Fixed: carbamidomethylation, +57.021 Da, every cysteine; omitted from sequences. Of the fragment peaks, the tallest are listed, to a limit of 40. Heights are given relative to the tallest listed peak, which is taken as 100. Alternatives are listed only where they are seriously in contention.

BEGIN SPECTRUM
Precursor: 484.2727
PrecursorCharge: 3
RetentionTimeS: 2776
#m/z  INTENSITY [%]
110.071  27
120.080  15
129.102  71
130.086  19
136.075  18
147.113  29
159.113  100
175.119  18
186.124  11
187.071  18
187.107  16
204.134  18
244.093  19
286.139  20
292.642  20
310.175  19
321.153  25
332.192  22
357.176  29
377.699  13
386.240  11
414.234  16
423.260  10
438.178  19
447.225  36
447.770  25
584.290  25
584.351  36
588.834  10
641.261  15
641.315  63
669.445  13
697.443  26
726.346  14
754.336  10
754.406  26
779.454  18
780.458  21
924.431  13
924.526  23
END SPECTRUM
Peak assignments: 147.113: y1+ +K | 204.134: y2+ +G | 332.192: y4+ +GA | 292.642: y6++ +HN[Deamidated] | 321.153: y7++ +G | 377.699: y8++ +L | 186.124: b2+ +KG | 414.234: b4+ +EV | 129.102: y1-H2O+ | 130.086: y1-NH3+ | 187.107: y2-NH3+ | 386.240: a4+ | 244.093: int. N[Deamidated]GA | 286.139: int. GEV | 110.071: imm H
Top candidate: KGEVLGLLGHN[Deamidated]GAGK [75%]; or KGEVIGLLGHN[Deamidated]GAGK [20%]
These differ only by I and L, which have the same mass.

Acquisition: Derived from Homo sapiens. Conditions of this sample: clinical group: histologically normal; time: adult; material: adrenal gland; extract: SDS-PAGE gel protein fractionation; method: gel fractionation, LTQ Orbitrap Elite; fraction: 03. The digesting enzyme was trypsin. MS2 fragmentation method: HCD.